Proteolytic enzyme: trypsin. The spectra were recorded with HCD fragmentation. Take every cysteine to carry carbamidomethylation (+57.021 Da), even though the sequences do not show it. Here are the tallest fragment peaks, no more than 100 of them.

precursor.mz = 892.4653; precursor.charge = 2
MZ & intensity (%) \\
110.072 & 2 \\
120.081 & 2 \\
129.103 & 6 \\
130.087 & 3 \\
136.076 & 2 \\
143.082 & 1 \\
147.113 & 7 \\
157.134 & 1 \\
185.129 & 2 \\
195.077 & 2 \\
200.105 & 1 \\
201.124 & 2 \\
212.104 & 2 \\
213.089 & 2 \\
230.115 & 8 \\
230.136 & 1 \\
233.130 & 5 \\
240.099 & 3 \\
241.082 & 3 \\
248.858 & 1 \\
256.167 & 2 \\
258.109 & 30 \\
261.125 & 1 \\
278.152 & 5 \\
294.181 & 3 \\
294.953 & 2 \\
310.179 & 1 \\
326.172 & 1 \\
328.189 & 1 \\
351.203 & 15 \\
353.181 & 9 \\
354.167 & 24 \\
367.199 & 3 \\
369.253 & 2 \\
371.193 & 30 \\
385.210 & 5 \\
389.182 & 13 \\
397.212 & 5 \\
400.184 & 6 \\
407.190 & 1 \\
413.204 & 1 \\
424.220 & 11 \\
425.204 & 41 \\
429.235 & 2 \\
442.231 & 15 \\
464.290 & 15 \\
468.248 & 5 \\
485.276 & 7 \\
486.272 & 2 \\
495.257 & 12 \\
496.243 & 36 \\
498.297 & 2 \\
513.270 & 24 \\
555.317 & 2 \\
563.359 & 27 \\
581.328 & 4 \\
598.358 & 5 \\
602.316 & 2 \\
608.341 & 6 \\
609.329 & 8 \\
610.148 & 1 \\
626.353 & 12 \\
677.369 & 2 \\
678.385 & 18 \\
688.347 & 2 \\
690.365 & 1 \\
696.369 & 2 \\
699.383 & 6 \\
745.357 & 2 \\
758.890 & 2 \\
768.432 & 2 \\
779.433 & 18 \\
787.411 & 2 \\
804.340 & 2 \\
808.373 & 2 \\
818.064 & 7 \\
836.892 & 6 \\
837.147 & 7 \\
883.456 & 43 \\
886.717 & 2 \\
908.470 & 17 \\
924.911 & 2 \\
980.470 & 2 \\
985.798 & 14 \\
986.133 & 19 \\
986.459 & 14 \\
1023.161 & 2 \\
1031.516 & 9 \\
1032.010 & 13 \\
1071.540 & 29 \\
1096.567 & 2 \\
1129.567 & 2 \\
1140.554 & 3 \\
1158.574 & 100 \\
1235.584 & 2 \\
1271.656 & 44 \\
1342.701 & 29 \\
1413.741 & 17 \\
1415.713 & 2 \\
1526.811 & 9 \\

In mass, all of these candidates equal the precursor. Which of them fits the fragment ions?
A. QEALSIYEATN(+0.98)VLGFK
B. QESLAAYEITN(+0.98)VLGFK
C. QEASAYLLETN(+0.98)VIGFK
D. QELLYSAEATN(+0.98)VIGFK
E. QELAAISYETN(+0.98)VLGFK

Candidate E. Matched b and y fragment ions: 11 for A, 9 for B, 10 for C, 11 for D and 19 for E.

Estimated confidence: 99%
Labelled peaks:
y10: 1158.574
y11: 1271.656
prec-H2O^2: 883.456
b4-NH3: 425.204
b5-NH3: 496.243
b2: 258.109
b3: 371.193
y9: 1071.540
y12: 1342.701
y5: 563.359
b3-NH3: 354.167
b5: 513.270
y7: 779.433
y6: 678.385
y13: 1413.741
y8: 908.470
y3: 351.203
y4: 464.290
b4: 442.231
b5-H2O: 495.257
b6: 626.353
b4-H2O: 424.220
y14: 1526.811
b3-H2O: 353.181
a2: 230.115
b6-NH3: 609.329
y1: 147.113
a5: 485.276
y1-H2O: 129.103
b6-H2O: 608.341
a6: 598.358
internal-ELAA: 385.210
b2-NH3: 241.082
y10-H2O: 1140.554
b2-H2O: 240.099
y2: 294.181
y1-NH3: 130.087
internal-IS: 201.124
b13-H2O: 1415.713
internal-LA: 185.129
Y immonium: 136.076
internal-LAA: 256.167
F immonium: 120.081
internal-TN(+0.98)VL: 429.235
internal-LAAI: 369.253
internal-N(+0.98)VL: 328.189
internal-LA-CO: 157.134
internal-AA: 143.082